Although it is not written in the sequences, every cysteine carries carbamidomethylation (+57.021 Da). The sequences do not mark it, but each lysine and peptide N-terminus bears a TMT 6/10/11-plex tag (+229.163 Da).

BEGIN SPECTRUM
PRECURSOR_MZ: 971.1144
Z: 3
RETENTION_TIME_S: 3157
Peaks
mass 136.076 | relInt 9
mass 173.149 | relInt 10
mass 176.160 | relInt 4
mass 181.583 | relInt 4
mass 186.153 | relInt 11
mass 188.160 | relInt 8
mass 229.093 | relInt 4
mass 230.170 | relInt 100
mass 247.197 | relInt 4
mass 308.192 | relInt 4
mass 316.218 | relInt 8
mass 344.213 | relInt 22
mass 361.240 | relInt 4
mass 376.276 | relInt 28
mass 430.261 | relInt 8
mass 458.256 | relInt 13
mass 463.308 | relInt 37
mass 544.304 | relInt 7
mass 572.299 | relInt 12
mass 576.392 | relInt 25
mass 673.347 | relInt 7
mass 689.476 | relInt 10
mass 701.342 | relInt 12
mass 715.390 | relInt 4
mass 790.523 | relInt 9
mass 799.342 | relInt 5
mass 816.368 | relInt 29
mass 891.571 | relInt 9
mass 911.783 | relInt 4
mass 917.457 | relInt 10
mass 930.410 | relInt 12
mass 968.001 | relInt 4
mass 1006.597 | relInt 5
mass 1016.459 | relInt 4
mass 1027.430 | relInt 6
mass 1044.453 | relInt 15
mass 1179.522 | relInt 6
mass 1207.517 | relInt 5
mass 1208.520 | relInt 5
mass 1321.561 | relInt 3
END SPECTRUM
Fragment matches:
376.276	y1 +K
463.308	y2 +S
576.392	y3 +I
689.476	y4 +I
790.523	y5 +T
891.571	y6 +T
1006.597	y7 +D
344.213	b1 +N
458.256	b2 +N
572.299	b3 +N
701.342	b4 +E
816.368	b5 +D
930.410	b6 +N
1044.453	b7 +N
1207.517	b8 +Y
1321.561	b9 +N
799.342	b5-NH3
1027.430	b7-NH3
316.218	a1
430.261	a2
544.304	a3
673.347	a4
1016.459	a7
1179.522	a8
229.093	int NN
136.076	immonium Y
230.170	tag ion
1208.520	b8 iso1
Best match: NNNEDNNYNS[Phospho]M[Oxidation]NRDTTIISK
Probability: 98%
Formula: C109[13C]8H190N33[15N]2O47PS | Calculated monoisotopic mass: 2910.3221 Da | Backbone bonds with an ion: 16 of 19 | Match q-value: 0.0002 | Protein: non-specific serine/threonine protein kinase (PF3D7_0805700, C0H4R8) | Residues: 892-911 | Residues whose order the peaks leave open: S10-R13

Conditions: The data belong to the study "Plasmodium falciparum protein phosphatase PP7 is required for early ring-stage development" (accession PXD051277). organism=Plasmodium falciparum 3D7. Experimental condition: strain: 3D7 DiCre PP7-HA:loxP; material: schizonts (saponin-lysed parasite pellet); medium: RPMI 1640 with Albumax II in human erythrocytes; extract: SMOAC phosphopeptide enrichment, basic reversed-phase fractionation; tmt channels: vehicle (DMSO) vs rapamycin-induced PP7 disruption, 5 each; fraction: fraction 4. Protease used: trypsin. Acquisition: HCD on Orbitrap Eclipse.